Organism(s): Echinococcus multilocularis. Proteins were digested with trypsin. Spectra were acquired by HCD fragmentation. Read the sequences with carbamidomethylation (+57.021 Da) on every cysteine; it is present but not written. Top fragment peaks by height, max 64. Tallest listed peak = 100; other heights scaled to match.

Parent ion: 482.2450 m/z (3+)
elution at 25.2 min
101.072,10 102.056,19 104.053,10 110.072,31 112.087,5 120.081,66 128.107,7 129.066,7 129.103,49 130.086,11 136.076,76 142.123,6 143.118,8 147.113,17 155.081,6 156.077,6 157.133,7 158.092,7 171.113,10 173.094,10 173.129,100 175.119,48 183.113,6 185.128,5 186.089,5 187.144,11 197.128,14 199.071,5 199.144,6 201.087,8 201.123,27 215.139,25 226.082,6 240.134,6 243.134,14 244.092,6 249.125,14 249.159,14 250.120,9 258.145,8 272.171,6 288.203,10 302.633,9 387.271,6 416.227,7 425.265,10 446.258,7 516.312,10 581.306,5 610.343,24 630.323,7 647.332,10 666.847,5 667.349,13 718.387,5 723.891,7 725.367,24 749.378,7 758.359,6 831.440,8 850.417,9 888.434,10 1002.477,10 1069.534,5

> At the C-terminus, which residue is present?
That is arginine (R).

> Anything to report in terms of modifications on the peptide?
No modifications to list.

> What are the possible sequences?
SLLENYDGQHIR
Match confidence: 99%

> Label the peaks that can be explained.
a2 (173.129), Imm-Y (136.076), y1 (175.119), Imm-H (110.072), b2 (201.123), LE-28 internal (215.139), y5 (610.343), y6 (725.367), Imm-E (102.056), LE internal (243.134), Imm-Q (101.072), y8 (1002.477), y3 (425.265), y2 (288.203), y7 (888.434), y1-17 (158.092), EN-18 internal (226.082), EN internal (244.092), b2-18 (183.113), Imm-R-17 (112.087), GQ internal (186.089)

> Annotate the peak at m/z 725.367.
m/z 725.367 represents y6, namely the last 6 residues (DGQHIR), charge 1+.

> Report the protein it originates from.
Dbl y DH domain (EmuJ_000817100, A0A068Y723), residues 698 to 709.

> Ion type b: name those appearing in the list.
b2.

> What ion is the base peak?
The peak at m/z 173.129 is assigned to a2, which represents the first 2 residues (SL), charge 1+, minus CO.